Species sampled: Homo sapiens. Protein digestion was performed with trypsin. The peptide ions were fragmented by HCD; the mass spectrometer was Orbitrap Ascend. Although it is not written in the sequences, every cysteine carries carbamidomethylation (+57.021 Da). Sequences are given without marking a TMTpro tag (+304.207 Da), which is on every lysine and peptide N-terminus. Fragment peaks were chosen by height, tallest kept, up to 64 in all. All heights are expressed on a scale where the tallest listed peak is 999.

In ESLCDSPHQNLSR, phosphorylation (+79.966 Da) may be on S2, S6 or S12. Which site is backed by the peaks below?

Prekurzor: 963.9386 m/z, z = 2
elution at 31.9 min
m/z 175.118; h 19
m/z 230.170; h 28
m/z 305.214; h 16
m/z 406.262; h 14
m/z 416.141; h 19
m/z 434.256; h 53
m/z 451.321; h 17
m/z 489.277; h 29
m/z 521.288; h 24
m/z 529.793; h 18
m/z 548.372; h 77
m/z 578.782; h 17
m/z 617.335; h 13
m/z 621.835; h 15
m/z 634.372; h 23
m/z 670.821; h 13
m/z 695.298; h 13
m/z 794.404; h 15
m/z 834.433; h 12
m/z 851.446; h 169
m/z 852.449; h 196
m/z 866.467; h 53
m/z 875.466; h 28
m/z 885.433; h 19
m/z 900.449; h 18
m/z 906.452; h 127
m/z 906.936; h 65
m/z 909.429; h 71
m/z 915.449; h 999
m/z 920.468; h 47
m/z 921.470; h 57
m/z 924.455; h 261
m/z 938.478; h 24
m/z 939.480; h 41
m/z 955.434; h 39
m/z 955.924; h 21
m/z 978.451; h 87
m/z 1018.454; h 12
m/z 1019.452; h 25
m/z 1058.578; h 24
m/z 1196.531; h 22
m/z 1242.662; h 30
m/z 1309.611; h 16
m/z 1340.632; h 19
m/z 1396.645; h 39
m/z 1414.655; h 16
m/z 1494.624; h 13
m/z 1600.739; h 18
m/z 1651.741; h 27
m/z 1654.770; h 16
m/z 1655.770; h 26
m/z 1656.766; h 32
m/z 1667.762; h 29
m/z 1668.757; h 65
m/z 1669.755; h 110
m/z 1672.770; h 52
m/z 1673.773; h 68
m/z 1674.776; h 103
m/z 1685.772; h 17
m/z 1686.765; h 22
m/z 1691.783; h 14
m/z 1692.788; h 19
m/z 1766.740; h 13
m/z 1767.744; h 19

The peptide is ESLCDS(+79.97)PHQNLSR; the site is S6. On the basis of b2 at 521.288, b3 at 634.372 and b5 at 909.429, the site that fits is S6, not S2. With the modification on S6 there is a fit to y4 at 489.277, y5 at 617.335 and y7 at 851.446; with it on S12 there is not.

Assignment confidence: 99%
Assigned peaks:
y1: 175.118
y4: 489.277
y5: 617.335
y7: 851.446
y8: 1018.454
b1: 434.256
b2: 521.288
b3: 634.372
b4: 794.404
b5: 909.429
y8-98: 920.468
b6-98: 978.451
b12-98: 1654.770
a1: 406.262
intact tag: 305.214
b12-98 iso1: 1655.770
b12-98 iso2: 1656.766